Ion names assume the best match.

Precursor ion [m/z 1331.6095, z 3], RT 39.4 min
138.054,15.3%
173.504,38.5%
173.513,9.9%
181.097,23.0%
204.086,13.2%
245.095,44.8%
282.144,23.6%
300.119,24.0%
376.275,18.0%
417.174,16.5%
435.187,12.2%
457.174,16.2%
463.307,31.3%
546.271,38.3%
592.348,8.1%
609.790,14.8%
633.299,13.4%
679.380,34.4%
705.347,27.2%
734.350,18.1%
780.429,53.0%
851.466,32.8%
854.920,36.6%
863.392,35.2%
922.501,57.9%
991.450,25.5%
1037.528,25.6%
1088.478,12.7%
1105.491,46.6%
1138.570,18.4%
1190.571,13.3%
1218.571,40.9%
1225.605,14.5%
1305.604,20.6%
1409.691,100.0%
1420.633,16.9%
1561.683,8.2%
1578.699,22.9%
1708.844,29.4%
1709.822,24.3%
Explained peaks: [(376.275, "y1"), (463.307, "y2"), (592.348, "y3"), (679.380, "y4"), (780.429, "y5"), (851.466, "y6"), (922.501, "y7"), (1037.528, "y8"), (1138.570, "y9"), (1225.605, "y10"), (1409.691, "y12"), (705.347, "y12++"), (1708.844, "y15"), (854.920, "y15++"), (546.271, "b3"), (633.299, "b4"), (734.350, "b5"), (863.392, "b6"), (991.450, "b7"), (1105.491, "b8"), (1218.571, "b9"), (1305.604, "b10"), (1420.633, "b11"), (1578.699, "b13"), (1561.683, "b13-NH3"), (245.095, "internal PM(ox)"), (300.119, "internal PDS"), (457.174, "internal PM(ox)PD")]
Potential peptides: {"(tmt)-SNDSTEQNLSDGTPM(ox)PDSYPTTPSSTDAATSESK(tmt)": 0.99}
Modifications: a TMT 6/10/11-plex tag on the N-terminus, oxidation on M15 and a TMT 6/10/11-plex tag on K34
Molecular formula: C157[13C]8H260N40[15N]2O70S
Precursor mass error: +1.5 ppm
Explained intensity: 80%
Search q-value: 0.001
Protein: E3 ubiquitin-protein ligase HUWE1 (HUWE1, Q7Z6Z7)

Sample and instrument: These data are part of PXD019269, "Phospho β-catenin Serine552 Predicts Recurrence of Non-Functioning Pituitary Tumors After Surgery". Derived from Homo sapiens. Sample details: material: pituitary tumour tissue; clinical group: non-functioning pituitary tumour; extract: TiO2 phosphopeptide enrichment; tmt channels: non-invasive/non-recurrent (126), invasive (127, 129), recurrent (130); fraction: bRPLC fraction 4. Peptides were generated by digestion with trypsin. Which instrument and fragmentation? LTQ Orbitrap and HCD.